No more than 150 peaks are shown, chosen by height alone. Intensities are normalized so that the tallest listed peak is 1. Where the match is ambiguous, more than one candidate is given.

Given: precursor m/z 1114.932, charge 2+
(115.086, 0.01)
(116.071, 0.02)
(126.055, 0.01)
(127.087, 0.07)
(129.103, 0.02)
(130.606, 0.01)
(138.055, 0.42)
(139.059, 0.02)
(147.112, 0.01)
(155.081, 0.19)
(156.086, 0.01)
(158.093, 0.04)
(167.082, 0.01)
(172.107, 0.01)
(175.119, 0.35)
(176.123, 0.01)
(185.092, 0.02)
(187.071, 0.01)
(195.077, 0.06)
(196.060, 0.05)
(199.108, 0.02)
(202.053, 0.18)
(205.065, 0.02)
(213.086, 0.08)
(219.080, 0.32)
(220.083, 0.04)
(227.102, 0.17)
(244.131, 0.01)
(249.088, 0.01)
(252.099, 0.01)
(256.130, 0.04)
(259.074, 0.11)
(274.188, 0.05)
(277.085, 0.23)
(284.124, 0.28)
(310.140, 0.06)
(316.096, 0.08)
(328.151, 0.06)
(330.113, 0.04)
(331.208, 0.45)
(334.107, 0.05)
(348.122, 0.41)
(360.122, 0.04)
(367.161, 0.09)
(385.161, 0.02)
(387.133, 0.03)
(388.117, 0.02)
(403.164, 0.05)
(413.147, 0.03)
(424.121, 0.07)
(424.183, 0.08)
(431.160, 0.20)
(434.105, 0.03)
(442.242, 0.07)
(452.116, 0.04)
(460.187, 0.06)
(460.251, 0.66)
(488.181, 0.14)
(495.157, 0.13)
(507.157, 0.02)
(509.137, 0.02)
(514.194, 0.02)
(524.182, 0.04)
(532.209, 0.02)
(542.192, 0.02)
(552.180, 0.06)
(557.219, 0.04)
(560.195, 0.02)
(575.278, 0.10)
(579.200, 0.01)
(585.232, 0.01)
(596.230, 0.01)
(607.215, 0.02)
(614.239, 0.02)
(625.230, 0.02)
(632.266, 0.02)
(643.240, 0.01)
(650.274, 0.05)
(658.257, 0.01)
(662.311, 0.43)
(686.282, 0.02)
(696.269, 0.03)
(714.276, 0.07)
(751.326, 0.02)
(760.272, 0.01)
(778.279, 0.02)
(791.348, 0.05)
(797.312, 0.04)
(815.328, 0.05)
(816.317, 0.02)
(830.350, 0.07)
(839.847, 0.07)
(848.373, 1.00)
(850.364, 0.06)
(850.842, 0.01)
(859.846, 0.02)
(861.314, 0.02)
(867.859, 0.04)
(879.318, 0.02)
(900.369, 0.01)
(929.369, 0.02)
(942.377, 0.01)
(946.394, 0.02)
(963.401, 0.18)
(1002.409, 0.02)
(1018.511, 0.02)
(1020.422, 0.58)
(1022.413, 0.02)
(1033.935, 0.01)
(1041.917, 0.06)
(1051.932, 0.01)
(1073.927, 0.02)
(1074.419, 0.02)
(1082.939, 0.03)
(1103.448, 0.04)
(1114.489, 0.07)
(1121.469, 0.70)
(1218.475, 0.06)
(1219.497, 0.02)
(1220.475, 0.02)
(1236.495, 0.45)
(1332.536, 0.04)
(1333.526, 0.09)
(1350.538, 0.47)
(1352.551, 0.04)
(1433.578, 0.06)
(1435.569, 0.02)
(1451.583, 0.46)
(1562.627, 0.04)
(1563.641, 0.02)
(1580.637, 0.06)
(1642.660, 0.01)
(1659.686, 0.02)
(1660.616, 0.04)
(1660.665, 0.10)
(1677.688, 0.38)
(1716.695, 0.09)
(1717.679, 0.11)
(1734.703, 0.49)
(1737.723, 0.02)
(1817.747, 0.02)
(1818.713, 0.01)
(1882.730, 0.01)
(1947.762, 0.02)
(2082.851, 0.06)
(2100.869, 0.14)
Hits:
- AM[+15.9949]EM[+15.9949]GPETNDTGDGESDEGVR 0.99
PTMs: oxidation on M2 and oxidation on M4
Formula: C84H133N25O42S2
Explained intensity: 77%
Backbone bonds with an ion: 19 of 20
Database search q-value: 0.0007
Order not fixed by the main ion series: A1-M2
What each peak is: 155.081: b2-64; 156.086: b2-64 isotope; 158.093: y1-17; 175.119: y1; 176.123: y1 isotope; 187.071: internal GE; 199.108: internal PE-28; 205.065: internal M[+15.9949]G; 219.080: b2; 220.083: b2 isotope; 227.102: internal PE; 249.088: internal M[+15.9949]E-28; 259.074: internal M[+15.9949]E-18; 274.188: y2; 277.085: internal M[+15.9949]E; 284.124: b3-64; 310.140: internal PET-18; 316.096: internal EM[+15.9949]G-18; 328.151: internal PET; 330.113: b3-18; 331.208: y3; 334.107: internal EM[+15.9949]G; 348.122: b3; 424.121: internal M[+15.9949]EM[+15.9949]; 431.160: b4-64; 442.242: y4-18; 460.251: y4; 488.181: b5-64; 495.157: b4; 524.182: a5; 552.180: b5; 557.219: internal PETND; 575.278: y5; 585.232: b6-64; 662.311: y6; 714.276: b7-64; 778.279: b7; 791.348: y7; 815.328: b8-64; 848.373: y8; 861.314: b8-18; 867.859: y17^2+; 879.318: b8; 929.369: b9-64; 963.401: y9; 1002.409: y10-18; 1020.422: y10; 1121.469: y11; 1218.475: y12-18; 1236.495: y12; 1332.536: y13-18; 1350.538: y13; 1433.578: y14-18; 1451.583: y14; 1562.627: y15-18; 1563.641: y15-18 isotope; 1580.637: y15; 1660.665: y16-17; 1677.688: y16; 1716.695: y17-18; 1717.679: y17-17; 1734.703: y17; 1817.747: y18-64

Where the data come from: Species in the dataset: Spodoptera frugiperda and Trichoplusia ni. Sample details: strain: Sf21; material: cells; extract: tryptic peptides, high pH reversed-phase prefractionated; method: MaxQuant Andromeda peak list, HCD FTMS. Enzyme: trypsin. Peaks come from MaxQuant's processed lists, in which most multiply charged fragments are given as 1+.